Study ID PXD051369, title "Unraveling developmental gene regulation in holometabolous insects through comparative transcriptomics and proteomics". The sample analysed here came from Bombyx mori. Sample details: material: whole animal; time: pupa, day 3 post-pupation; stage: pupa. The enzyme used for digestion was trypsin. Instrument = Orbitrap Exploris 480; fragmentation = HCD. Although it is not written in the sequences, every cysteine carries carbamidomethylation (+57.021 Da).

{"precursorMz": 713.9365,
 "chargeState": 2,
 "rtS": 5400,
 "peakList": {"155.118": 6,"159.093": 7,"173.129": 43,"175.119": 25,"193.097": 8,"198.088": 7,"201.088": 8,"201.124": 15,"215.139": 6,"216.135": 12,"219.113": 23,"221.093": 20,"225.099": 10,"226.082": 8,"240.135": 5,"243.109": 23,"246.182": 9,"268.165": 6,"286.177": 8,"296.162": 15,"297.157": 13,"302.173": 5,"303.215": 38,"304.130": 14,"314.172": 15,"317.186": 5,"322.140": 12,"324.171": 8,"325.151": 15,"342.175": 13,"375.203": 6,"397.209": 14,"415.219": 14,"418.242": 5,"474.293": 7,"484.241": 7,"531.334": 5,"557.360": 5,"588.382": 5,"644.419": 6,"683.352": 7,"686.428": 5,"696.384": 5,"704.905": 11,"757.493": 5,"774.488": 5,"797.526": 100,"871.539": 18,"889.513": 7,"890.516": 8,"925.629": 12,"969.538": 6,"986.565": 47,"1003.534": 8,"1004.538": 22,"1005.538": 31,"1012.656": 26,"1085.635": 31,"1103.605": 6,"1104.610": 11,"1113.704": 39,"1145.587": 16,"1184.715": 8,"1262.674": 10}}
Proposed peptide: [Acetyl]-ASITSKPVLVTLR, almost certain, 99%
Mods: acetylation on the N-terminus
Chemical formula: C64H115N17O19
Monoisotopic mass: 1425.8555 Da
Precursor error: +2.1 ppm
Matched intensity: 32%
Bond coverage: 6 of 12
Source protein: Protein FMC1 homolog (A0A8R2R317)
Residues: 2-14
Protein's organism: Bombyx mori
Precursor neutral mass: 1425.858 Da
Annotated peaks: 175.119 is y1+ +R; 797.526 is y7+; 925.629 is y8+ +K; 1012.656 is y9+ +S; 1113.704 is y10+ +T; 557.360 is y10++; 201.088 is b2+ +[Acetyl]-AS; 314.172 is b3+ +I; 415.219 is b4+ +T; 296.162 is b3-H2O+; 397.209 is b4-H2O+; 484.241 is b5-H2O+; 286.177 is a3+; 302.173 is internal SIT; 317.186 is internal TSK